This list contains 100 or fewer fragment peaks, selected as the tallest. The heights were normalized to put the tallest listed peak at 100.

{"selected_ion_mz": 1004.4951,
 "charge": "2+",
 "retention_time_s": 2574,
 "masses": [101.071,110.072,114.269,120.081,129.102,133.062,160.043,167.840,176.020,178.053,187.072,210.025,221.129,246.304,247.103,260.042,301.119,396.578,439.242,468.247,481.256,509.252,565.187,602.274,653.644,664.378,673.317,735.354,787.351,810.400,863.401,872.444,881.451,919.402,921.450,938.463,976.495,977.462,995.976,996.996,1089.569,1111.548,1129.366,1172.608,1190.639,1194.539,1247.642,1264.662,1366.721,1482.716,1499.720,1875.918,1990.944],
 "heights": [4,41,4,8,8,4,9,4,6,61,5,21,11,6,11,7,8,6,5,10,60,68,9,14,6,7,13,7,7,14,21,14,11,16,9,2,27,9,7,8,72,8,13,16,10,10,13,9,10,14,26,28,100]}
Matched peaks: 101.071 = immonium Q, 110.072 = immonium H, 120.081 = immonium F, 133.062 = y1, 187.072 = int(DA), 247.103 = y2, 301.119 = y3-NH3, 468.247 = int(PEQL), 481.256 = a4, 509.252 = b4, 735.354 = b6, 810.400 = b14++, 863.401 = b7, 872.444 = b16-H2O++, 881.451 = b16++, 919.402 = y9, 938.463 = b17++, 976.495 = b8, 995.976 = parent-NH3++, 1089.569 = b9, 1172.608 = b10-H2O, 1190.639 = b10, 1247.642 = b11, 1482.716 = y14-NH3, 1499.720 = y14, 1875.918 = b17
Match: (pyro)-QLFHPEQLITGKEDAANN
ID confidence: 50%
Next best: (pyro)-QIFHPEQLITGKEDAANN, probability 50%
Neutral mass: 2006.976 Da

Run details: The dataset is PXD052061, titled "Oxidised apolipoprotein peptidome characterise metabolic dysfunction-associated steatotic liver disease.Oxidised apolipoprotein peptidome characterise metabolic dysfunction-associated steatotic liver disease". Material from Homo sapiens was analysed. Sample conditions: material: serum. Digestion: none; peptides measured without protease treatment. Note that the instrument was Q Exactive.